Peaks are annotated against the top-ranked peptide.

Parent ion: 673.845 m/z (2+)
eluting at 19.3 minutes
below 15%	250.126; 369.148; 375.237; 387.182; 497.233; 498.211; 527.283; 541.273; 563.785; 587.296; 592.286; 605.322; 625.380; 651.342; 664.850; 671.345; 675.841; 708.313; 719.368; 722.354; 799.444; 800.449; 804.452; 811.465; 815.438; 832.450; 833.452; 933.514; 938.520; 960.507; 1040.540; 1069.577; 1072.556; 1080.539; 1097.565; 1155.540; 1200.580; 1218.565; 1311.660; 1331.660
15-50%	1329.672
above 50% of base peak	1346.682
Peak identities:
| m/z | ion |
|---|---|
| 250.126 | y2 |
| 387.182 | y3 |
| 605.322 | b5 |
| 719.368 | b6 |
| 832.450 | b7 |
| 960.507 | b8 |
| 1097.565 | b9 |
| 1200.580 | b10 |
| 497.233 | y4-H2O |
| 498.211 | y4-NH3 |
| 1080.539 | b9-NH3 |
| 592.286 | b10-NH3++ |
| 804.452 | a7 |
| 1069.577 | a9 |
| 664.850 | parent-H2O++ |
| 1346.682 | parent |
Hits:
1. RLGMFNIQHCK | 99%
Theoretical neutral mass: 1345.6747 Da
Explained intensity: 73%
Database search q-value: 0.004
Protein match: Alpha-1-antitrypsin (SERPINA1, P01009)
Position in protein: 247-257
Species: Homo sapiens
Neutral mass: 1345.675 Da

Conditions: organism=Homo sapiens. The proteins had been digested by trypsin. Recorded on maXis.